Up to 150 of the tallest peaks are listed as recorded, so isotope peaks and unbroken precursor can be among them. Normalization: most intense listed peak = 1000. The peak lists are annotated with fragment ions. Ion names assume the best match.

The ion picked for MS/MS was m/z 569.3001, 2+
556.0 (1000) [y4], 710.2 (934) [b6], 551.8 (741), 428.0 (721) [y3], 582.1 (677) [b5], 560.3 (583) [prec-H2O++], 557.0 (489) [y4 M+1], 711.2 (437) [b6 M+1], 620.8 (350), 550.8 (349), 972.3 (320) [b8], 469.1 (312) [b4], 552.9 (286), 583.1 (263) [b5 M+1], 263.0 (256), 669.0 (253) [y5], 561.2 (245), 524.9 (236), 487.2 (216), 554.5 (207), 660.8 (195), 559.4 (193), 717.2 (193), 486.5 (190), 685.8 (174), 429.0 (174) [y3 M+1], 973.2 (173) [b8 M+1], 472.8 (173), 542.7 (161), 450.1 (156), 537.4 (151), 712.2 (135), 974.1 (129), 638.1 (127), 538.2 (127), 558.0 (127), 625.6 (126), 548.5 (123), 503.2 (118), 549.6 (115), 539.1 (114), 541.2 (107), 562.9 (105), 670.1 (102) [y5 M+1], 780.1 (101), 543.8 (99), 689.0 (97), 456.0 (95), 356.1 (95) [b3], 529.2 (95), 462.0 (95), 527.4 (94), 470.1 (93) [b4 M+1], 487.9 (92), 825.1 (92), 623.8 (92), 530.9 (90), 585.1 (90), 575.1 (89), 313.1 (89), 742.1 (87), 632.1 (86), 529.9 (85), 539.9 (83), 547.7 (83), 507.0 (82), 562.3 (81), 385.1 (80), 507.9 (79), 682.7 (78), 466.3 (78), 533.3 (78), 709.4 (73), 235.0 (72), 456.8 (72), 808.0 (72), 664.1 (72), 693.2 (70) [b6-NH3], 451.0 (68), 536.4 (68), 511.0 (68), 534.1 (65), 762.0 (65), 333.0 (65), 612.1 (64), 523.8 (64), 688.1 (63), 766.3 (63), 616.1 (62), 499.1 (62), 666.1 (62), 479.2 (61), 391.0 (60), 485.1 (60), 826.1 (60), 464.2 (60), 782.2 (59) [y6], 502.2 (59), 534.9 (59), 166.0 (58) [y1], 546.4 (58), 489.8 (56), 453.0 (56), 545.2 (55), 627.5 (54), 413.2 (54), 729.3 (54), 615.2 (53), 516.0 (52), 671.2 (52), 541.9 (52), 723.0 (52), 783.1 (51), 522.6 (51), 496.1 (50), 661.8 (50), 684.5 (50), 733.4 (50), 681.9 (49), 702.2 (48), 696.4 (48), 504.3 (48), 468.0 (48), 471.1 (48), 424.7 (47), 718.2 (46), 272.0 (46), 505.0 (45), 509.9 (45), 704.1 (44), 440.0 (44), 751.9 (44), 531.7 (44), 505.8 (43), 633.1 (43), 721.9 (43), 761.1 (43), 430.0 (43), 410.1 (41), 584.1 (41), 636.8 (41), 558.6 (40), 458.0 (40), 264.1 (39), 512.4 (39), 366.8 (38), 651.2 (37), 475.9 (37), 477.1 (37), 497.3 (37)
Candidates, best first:
#1 VQQLLQDFF [95%]
Mods: none; Mass error: -0.8 ppm; Share of listed intensity explained: 36%; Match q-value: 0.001; Precursor neutral mass: 1136.586 Da

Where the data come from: The protein sample was treated with trypsin for digestion. Precursors were fragmented using CID. Fragment masses are of low resolution, good to about 0.5 m/z.